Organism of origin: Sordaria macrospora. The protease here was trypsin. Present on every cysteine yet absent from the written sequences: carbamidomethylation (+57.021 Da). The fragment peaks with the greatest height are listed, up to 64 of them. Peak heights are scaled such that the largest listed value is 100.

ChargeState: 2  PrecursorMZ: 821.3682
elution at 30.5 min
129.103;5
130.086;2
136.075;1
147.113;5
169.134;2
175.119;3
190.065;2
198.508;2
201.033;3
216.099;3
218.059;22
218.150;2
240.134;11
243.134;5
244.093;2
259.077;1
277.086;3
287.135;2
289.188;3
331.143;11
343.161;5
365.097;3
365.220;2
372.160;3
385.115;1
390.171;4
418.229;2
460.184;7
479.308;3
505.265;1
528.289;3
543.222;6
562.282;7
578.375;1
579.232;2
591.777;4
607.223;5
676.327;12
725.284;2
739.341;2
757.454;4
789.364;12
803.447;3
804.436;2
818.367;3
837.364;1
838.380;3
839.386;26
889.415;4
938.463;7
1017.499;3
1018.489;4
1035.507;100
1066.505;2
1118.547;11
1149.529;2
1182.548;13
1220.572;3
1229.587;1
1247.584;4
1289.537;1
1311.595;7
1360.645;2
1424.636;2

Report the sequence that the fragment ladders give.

Precursor neutral mass is 1640.722 Da (m/z 821.3682, charge state 2+).

Reading the y ions from the C-terminus, with water plus a proton (19.018) as the start:
y1 147.113: +128.095 = K
y2 218.150: +71.037 = A
y3 289.188: +71.038 = A
y4 418.229: +129.041 = E
y5 505.265: +87.036 = S
y6 562.282: +57.017 = G
y7 676.327: +114.045 = N
y8 839.386: +163.059 = Y
y9 938.463: +99.077 = V
y10 1035.507: +97.044 = P
y11 1182.548: +147.041 = M(+15.99)
y12 1311.595: +129.047 = E
Last y -> MH+ (whole peptide): 330.13 = an unread stretch

b series | from N-terminus | start H+ (1.007):
b2 218.059: +217.052 = possibly C(+57.02) + G
b3 331.143: +113.084 = L/I
b4 460.184: +129.041 = E
b5 607.223: +147.039 = M(+15.99)

From these steps alone: <gap 217.052>LEM[Oxidation]PVYNGSEAAK. L is written for L/I.

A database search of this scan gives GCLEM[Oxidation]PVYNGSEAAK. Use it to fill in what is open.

217.052: GC[Carbamidomethyl], 217.052 by calculation
The peptide's calculated mass is 1640.717 Da.

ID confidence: near certain
Annotation: 129.10 (y1-H2O), 130.09 (y1-NH3), 136.08 (imm. Y), 147.11 (y1), 190.07 (a2), 218.06 (b2), 218.15 (y2), 243.13 (internal LE), 259.08 (internal EM[Oxidation]-H2O), 277.09 (internal EM[Oxidation]), 289.19 (y3), 331.14 (b3), 372.16 (internal LEM[Oxidation]-H2O), 390.17 (internal LEM[Oxidation]), 418.23 (y4), 460.18 (b4), 505.27 (y5), 543.22 (b5-CH4SO), 562.28 (y6), 591.78 (y11++), 607.22 (b5), 676.33 (y7), 739.34 (b7-CH4SO), 789.36 (precursor-CH4SO++), 839.39 (y8), 938.46 (y9), 1017.50 (y10-H2O), 1018.49 (y10-NH3), 1035.51 (y10), 1118.55 (y11-CH4SO), 1182.55 (y11), 1247.58 (y12-CH4SO), 1311.60 (y12)